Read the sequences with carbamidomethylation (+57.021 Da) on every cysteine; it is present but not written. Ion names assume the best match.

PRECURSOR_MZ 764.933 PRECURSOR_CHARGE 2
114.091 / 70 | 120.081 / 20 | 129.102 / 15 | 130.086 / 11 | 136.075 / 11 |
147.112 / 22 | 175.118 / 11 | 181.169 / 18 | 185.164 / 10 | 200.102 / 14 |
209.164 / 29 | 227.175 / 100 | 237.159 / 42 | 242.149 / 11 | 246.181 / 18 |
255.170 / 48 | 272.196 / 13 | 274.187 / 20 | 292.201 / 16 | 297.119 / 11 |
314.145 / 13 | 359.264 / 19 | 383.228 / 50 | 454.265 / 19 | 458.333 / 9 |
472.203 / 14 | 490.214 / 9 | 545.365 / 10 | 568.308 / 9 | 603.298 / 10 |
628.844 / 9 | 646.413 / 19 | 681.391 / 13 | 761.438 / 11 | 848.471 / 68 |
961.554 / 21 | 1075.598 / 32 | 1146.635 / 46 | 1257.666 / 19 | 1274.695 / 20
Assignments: 114.091 [a_1], 129.102 [y_1-18], 130.086 [y_1-17], 147.112 [y_1], 200.102 [internal QA], 227.175 [a_2], 237.159 [b_2-18], 242.149 [internal LQ], 246.181 [y_2], 255.170 [b_2], 314.145 [internal QAN], 359.264 [y_3], 383.228 [b_3], 454.265 [b_4], 458.333 [y_4], 545.365 [y_5], 568.308 [b_5], 628.844 [y_12-18^2], 646.413 [y_6], 681.391 [b_6], 761.438 [y_7], 848.471 [y_8], 961.554 [y_9], 1075.598 [y_10], 1146.635 [y_11], 1257.666 [y_12-17], 1274.695 [y_12]
Leading candidate: (ac)-VLQANISDTSVIVK (high, 85%); else anything else (very low, 15%)
Mods: acetylation on the N-terminus
Explained intensity: 79%
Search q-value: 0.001
Order taken from the database: V1-L2

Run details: The sample material stems from Mus musculus. Heart lysates in RIPA buffer immunoprecipitated with anti-DBT, anti-MCCA or IgG on protein G beads; tryptic peptides analysed label-free by nanoLC C18 on Q Exactive HF, positive ESI, data-dependent acquisition. Conditions of this sample: treatment: anti-MCCA antibody pull-down. Proteins were cut into peptides with trypsin. MS/MS fragmentation: HCD.